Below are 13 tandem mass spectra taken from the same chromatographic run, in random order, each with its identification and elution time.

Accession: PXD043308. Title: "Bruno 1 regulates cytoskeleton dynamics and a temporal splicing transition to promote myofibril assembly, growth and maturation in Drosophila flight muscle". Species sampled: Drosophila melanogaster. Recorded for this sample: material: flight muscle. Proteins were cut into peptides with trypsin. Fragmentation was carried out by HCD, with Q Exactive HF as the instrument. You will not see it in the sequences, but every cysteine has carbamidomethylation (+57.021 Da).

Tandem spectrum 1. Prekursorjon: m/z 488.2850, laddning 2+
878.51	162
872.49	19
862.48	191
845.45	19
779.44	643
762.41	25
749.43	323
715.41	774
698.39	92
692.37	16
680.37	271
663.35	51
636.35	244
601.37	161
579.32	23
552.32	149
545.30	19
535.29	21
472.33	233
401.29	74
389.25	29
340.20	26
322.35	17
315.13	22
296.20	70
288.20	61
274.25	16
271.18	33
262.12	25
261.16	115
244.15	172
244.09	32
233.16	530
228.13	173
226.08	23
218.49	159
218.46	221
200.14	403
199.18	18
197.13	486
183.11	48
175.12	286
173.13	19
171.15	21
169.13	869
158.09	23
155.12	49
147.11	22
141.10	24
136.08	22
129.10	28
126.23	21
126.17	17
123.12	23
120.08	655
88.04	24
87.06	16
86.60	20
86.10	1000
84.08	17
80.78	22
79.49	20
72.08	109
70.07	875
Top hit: LFNEALLR (secure)
Peak identities: immonium L/I = 86.10; immonium N = 87.06; immonium F = 120.08; y1-NH3 = 158.09; y1 = 175.12; internal NE-H2O = 226.08; a2 = 233.16; internal NE = 244.09; b2 = 261.16; internal FN = 262.12; y2-NH3 = 271.18; y2 = 288.20; internal NEA = 315.13; y3 = 401.29; y4 = 472.33; y5 = 601.37; y6-NH3 = 698.39; y6 = 715.41; y7-NH3 = 845.45; y7 = 862.48
Eluted at 55.0 min

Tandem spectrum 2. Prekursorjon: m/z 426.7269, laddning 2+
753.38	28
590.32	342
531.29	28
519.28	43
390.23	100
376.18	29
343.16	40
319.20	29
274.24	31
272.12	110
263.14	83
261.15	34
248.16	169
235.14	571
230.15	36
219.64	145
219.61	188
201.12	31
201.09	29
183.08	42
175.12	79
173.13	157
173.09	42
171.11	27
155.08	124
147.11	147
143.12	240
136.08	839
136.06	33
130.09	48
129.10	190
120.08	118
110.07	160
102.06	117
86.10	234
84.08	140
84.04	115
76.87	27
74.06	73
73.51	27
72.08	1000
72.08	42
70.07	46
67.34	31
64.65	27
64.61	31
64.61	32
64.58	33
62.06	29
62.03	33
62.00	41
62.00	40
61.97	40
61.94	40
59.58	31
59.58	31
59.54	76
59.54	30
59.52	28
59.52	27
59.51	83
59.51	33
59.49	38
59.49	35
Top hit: VYAEAATK (secure)
Peak identities: immonium V = 72.08; immonium T = 74.06; immonium E-H2O = 84.04; immonium K-NH3 = 84.08; immonium E = 102.06; y1-H2O = 129.10; y1-NH3 = 130.09; immonium Y = 136.08; y1 = 147.11; internal AT-H2O = 155.08; internal AT = 173.09; internal AE-H2O = 183.08; internal AE = 201.09; y2-H2O = 230.15; a2 = 235.14; y2 = 248.16; b2 = 263.14; internal AEA = 272.12; y3 = 319.20; internal AEAA = 343.16; y4 = 390.23; y5 = 519.28; y6 = 590.32; y7 = 753.38
Eluted at 20.5 min

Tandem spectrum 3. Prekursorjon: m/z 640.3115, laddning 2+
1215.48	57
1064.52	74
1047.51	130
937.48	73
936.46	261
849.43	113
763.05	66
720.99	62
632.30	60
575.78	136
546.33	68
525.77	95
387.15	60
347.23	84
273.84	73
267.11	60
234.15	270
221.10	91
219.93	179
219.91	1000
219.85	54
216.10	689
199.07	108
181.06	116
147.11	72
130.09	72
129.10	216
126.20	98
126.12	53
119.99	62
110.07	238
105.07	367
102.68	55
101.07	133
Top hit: SQQSSTDQAISK (secure)
Peak identities: immonium Q = 101.07; y1-H2O = 129.10; y1-NH3 = 130.09; y1 = 147.11; b2-NH3 = 199.07; b2 = 216.10; y2 = 234.15; y3 = 347.23; y5 = 546.33; y8 = 849.43; y9 = 936.46; y10-NH3 = 1047.51; y10 = 1064.52
Eluted at 19.8 min

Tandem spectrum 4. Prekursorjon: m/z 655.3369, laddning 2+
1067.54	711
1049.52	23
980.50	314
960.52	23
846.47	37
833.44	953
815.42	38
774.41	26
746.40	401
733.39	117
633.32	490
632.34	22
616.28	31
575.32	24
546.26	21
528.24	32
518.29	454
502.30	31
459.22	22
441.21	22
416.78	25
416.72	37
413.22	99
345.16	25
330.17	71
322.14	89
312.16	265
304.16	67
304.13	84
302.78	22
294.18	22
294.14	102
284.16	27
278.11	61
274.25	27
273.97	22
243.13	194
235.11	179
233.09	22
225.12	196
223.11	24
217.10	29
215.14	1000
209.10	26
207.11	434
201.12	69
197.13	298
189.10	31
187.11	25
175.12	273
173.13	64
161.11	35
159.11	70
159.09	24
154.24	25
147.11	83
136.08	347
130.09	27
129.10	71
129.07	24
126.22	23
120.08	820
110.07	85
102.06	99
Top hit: ELSFSLDTLER (secure)
Peak identities: a1 = 102.06; immonium F = 120.08; internal LS-CO = 173.13; y1 = 175.12; internal LS = 201.12; internal SF-CO = 207.11; a2 = 215.14; internal SF-H2O = 217.10; b2-H2O = 225.12; internal SF = 235.11; b2 = 243.13; internal SFS-H2O = 304.13; y2 = 304.16; b3-H2O = 312.16; internal SFS = 322.14; b3 = 330.17; b4-H2O = 459.22; y4 = 518.29; b5-H2O = 546.26; y5 = 633.32; y6 = 746.40; y7-H2O = 815.42; y7 = 833.44; y8 = 980.50; y9 = 1067.54
Eluted at 64.9 min

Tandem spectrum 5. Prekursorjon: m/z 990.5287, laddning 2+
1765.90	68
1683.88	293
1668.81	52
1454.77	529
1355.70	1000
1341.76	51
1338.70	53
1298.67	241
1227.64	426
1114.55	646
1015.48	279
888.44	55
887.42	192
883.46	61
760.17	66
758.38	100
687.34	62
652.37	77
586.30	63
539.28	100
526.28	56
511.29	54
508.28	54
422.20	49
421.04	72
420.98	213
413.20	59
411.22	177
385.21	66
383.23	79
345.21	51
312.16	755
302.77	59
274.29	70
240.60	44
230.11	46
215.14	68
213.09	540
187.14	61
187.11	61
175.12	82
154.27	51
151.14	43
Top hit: ITPDVVGAIVQEATTYFR (secure)
Peak identities: y1 = 175.12; a2 = 187.14; internal PD = 213.09; b2 = 215.14; internal PDV = 312.16; internal PDVV = 411.22; internal TPDV = 413.20; b5-H2O = 508.28; b5 = 526.28; internal PDVVGA = 539.28; y4 = 586.30; y5 = 687.34; y6 = 758.38; y16++ = 883.46; y7 = 887.42; y8 = 1015.48; y9 = 1114.55; y10 = 1227.64; y11 = 1298.67; y12 = 1355.70; y13 = 1454.77; y16 = 1765.90
Eluted at 90.9 min

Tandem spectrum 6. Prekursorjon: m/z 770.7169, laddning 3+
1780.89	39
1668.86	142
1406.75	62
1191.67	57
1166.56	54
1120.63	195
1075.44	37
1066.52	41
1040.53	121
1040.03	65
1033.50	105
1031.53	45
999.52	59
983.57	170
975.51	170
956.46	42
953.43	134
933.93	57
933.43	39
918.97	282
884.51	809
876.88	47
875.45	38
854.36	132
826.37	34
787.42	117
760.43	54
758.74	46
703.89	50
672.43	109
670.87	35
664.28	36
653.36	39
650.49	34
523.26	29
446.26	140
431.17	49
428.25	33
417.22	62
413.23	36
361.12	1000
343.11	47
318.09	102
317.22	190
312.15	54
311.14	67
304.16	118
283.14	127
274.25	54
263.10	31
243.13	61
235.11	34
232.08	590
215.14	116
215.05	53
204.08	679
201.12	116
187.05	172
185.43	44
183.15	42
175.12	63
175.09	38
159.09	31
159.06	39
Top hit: CAEISDDITNAHVPDLIEGLK (secure)
Peak identities: internal IS = 201.12; a2 = 204.08; internal IT = 215.14; b2 = 232.08; internal EI = 243.13; internal VPD = 312.15; y3 = 317.22; internal SDD = 318.09; b3-H2O = 343.11; b3 = 361.12; y4-H2O = 428.25; internal ISDD = 431.17; y4 = 446.26; y12++ = 653.36; b12++ = 664.28; y6 = 672.43; y13++ = 703.89; y14++ = 760.43; y16++ = 875.45; y8 = 884.51; y17++ = 918.97; y18++ = 975.51; y9 = 983.57; y19-NH3++ = 1031.53; y19++ = 1040.03; y19++ isotope = 1040.53; y10 = 1120.63; y11 = 1191.67; y13 = 1406.75
Eluted at 68.0 min

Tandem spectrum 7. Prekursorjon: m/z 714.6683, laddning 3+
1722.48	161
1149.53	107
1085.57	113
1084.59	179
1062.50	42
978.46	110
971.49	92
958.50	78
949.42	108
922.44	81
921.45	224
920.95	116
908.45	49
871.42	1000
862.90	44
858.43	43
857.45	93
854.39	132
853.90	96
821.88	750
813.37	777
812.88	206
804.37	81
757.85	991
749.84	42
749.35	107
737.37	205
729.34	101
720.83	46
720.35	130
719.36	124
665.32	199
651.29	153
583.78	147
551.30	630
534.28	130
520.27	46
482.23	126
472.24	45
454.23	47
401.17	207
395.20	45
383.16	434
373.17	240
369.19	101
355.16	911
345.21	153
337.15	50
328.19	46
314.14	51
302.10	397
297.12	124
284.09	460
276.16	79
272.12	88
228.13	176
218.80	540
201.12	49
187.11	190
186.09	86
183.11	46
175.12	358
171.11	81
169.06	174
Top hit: EGDVVQGQYSLNDADGYRR (secure)
Peak identities: b2-H2O = 169.06; y1 = 175.12; internal SL-H2O = 183.11; internal QG = 186.09; internal SL = 201.12; internal VQ = 228.13; internal GDV = 272.12; y4++ = 276.16; b3-H2O = 284.09; b3 = 302.10; internal QGQ = 314.14; y6++ = 369.19; a4 = 373.17; b4-H2O = 383.16; b4 = 401.17; b5-H2O = 482.23; y4-NH3 = 534.28; y4 = 551.30; y10++ = 583.78; y11++ = 665.32; y6-H2O = 719.36; y6-NH3 = 720.35; y12-NH3++ = 720.83; y12++ = 729.34; y6 = 737.37; y13++ = 757.85; y14-H2O++ = 812.88; b8 = 813.37; y14++ = 821.88; y15-NH3++ = 862.90; y15++ = 871.42; y16++ = 920.95; y16++ isotope = 921.45; y8-NH3 = 949.42; y17++ = 978.46; y9-NH3 = 1062.50; y10-NH3 = 1149.53
Eluted at 47.8 min

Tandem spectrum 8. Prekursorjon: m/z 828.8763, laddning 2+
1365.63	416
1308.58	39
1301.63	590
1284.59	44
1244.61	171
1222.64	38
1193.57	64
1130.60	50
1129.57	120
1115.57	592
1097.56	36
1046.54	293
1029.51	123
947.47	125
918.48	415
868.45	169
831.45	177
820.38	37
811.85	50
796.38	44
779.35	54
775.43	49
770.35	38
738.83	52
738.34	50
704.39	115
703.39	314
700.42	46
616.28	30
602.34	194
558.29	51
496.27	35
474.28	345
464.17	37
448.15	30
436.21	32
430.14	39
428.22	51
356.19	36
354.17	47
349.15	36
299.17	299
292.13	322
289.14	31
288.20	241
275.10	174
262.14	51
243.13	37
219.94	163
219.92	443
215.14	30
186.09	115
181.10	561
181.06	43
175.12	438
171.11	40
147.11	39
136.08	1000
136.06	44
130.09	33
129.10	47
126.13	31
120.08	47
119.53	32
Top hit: YQGDM[Oxidation]QSQTQWLR (secure)
Peak identities: immonium Y = 136.08; y1 = 175.12; internal QG = 186.09; b2-NH3 = 275.10; y2 = 288.20; b2 = 292.13; b3 = 349.15; internal QGDM[Oxidation] = 448.15; b4 = 464.17; y3 = 474.28; y4 = 602.34; y5 = 703.39; y12-H2O++ = 738.34; y12-NH3++ = 738.83; parent-NH3++ = 820.38; y6 = 831.45; y7 = 918.48; y8-NH3 = 1029.51; y8 = 1046.54; y9-CH4SO = 1129.57; y9 = 1193.57; y11-CH4SO = 1301.63; y10 = 1308.58; y11 = 1365.63
Another precursor seems to contribute: LGQLEPAGDAGAAGTISK/2 at m/z 828.44, with y1 = 147.11; b2 = 171.11; b3 = 299.17; y9 = 775.43; y11 = 947.47; y13 = 1115.57; y14 = 1244.61
Eluted at 47.3 min

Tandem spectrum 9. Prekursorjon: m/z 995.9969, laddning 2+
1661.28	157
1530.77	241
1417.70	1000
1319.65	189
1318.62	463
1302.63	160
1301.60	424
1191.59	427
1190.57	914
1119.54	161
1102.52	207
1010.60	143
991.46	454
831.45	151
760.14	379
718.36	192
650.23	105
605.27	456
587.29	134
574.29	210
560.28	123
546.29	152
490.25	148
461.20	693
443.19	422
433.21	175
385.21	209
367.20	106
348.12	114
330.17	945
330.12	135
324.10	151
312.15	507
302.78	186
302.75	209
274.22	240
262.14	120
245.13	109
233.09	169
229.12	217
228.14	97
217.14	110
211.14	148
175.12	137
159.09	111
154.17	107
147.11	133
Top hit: IDTMIVQAQCLLDDLDK (secure)
Peak identities: y1 = 147.11; internal MI-CO = 217.14; internal VQ = 228.14; b2 = 229.12; internal TM = 233.09; internal MI = 245.13; y2 = 262.14; b3-H2O = 312.15; b3 = 330.17; internal DTM = 348.12; a4 = 433.21; b4-H2O = 443.19; b4 = 461.20; y4 = 490.25; a5 = 546.29; y9++ = 560.28; b5 = 574.29; y10-NH3++ = 587.29; y5 = 605.27; y6 = 718.36; y7 = 831.45; y8 = 991.46; y9-NH3 = 1102.52; y9 = 1119.54; y10 = 1190.57; y11-NH3 = 1301.60; y11 = 1318.62; y12 = 1417.70; y13 = 1530.77
Eluted at 81.5 min

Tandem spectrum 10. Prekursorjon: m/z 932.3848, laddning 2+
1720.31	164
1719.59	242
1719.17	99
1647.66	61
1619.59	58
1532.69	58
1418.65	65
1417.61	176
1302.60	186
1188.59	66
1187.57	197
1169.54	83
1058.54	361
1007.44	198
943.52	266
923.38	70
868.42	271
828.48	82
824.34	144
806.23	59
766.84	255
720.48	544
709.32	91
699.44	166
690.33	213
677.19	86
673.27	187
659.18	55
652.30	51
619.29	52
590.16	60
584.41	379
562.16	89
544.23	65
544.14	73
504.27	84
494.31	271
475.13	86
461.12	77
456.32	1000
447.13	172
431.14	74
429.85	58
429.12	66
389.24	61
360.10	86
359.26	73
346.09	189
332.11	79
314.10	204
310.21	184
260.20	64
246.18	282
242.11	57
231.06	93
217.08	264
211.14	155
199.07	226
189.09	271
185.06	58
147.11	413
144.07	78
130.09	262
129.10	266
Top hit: DTDDDDEDDEDKPLVK (secure)
Peak identities: y1-H2O = 129.10; y1-NH3 = 130.09; y1 = 147.11; a2 = 189.09; b2-H2O = 199.07; internal PL = 211.14; b2 = 217.08; internal DD = 231.06; y2 = 246.18; internal PLV = 310.21; b3-H2O = 314.10; b3 = 332.11; internal DDD = 346.09; y3 = 359.26; internal DDE = 360.10; b4-H2O = 429.12; b4 = 447.13; y4 = 456.32; internal DDDD = 461.12; internal DDDE = 475.13; b5-H2O = 544.14; b5 = 562.16; y5 = 584.41; b6-H2O = 659.18; b6 = 677.19; y6 = 699.44; y12++ = 709.32; y13++ = 766.84; b7 = 806.23; y14++ = 824.34; y7 = 828.48; parent-H2O++ = 923.38; y8 = 943.52; y9 = 1058.54; y10 = 1187.57; y11 = 1302.60; y12 = 1417.61; y14 = 1647.66
Eluted at 36.5 min

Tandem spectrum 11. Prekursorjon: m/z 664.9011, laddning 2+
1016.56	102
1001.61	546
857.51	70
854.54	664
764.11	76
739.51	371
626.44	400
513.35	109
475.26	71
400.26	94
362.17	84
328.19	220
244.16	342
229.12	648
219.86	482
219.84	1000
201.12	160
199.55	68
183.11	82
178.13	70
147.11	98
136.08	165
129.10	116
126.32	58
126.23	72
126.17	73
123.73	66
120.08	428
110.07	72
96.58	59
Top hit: IDVFDILIRPK (secure)
Peak identities: immonium F = 120.08; y1-H2O = 129.10; y1 = 147.11; a2 = 201.12; b2 = 229.12; y2 = 244.16; b3 = 328.19; internal DVF = 362.17; y3 = 400.26; b4 = 475.26; y4 = 513.35; y5 = 626.44; y6 = 739.51; y7 = 854.54; y8 = 1001.61
Eluted at 71.0 min

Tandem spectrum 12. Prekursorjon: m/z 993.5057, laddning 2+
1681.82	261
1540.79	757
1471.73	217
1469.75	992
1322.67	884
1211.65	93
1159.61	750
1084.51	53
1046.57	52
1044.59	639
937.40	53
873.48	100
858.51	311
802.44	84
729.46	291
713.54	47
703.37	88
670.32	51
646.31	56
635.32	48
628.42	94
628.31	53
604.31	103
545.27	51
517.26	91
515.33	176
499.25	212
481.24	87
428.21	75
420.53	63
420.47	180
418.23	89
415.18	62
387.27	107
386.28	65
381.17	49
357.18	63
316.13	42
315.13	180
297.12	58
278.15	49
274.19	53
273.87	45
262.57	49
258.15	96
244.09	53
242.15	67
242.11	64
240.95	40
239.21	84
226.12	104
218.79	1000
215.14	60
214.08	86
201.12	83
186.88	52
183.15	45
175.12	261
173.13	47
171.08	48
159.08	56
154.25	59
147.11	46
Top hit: TSSGLAFYDWETLQLVR (secure)
Peak identities: b2-H2O = 171.08; y1 = 175.12; internal TL = 215.14; internal LQ = 242.15; internal SGL = 258.15; y2 = 274.19; b4-H2O = 315.13; internal WE = 316.13; y3 = 387.27; b5-H2O = 428.21; b6-H2O = 499.25; y4 = 515.33; b6 = 517.26; y5 = 628.42; b7-H2O = 646.31; y6 = 729.46; y7 = 858.51; y8 = 1044.59; y9 = 1159.61; y10 = 1322.67; y11 = 1469.75; y12 = 1540.79
Eluted at 76.6 min

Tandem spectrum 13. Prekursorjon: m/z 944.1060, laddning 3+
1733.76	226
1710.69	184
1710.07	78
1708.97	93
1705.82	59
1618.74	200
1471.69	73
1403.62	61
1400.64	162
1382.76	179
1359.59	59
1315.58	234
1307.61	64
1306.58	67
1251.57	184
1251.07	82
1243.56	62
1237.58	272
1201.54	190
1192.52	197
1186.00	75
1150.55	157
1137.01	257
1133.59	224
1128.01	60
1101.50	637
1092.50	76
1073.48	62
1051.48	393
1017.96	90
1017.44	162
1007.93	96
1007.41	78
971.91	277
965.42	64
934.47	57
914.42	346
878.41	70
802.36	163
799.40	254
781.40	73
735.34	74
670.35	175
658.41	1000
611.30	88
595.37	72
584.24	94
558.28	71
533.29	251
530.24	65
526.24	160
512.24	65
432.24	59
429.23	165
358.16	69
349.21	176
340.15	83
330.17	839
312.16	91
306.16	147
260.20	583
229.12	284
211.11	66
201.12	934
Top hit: TVEVEAPAHYDFAYSVHDEHTGDIK (secure)
Peak identities: b2 = 201.12; internal VE-H2O = 211.11; internal VE = 229.12; y2 = 260.20; internal PAH = 306.16; b3-H2O = 312.16; b3 = 330.17; internal EVE-H2O = 340.15; internal EVE = 358.16; b4 = 429.23; y4 = 432.24; y9++ = 526.24; y5 = 533.29; b5 = 558.28; b6-H2O = 611.30; y6 = 670.35; y7-H2O = 781.40; y7 = 799.40; y8 = 914.42; b9 = 934.47; y17++ = 1017.44; y9 = 1051.48; y19-H2O++ = 1092.50; y19++ = 1101.50; y20-H2O++ = 1128.01; y20++ = 1137.01; y10 = 1150.55; y21-H2O++ = 1192.52; y21++ = 1201.54; y11 = 1237.58; y22++ = 1251.07; y22++ isotope = 1251.57; y23-H2O++ = 1306.58; y23++ = 1315.58; y12 = 1400.64; y13 = 1471.69; y14 = 1618.74; y15 = 1733.76
Eluted at 52.3 min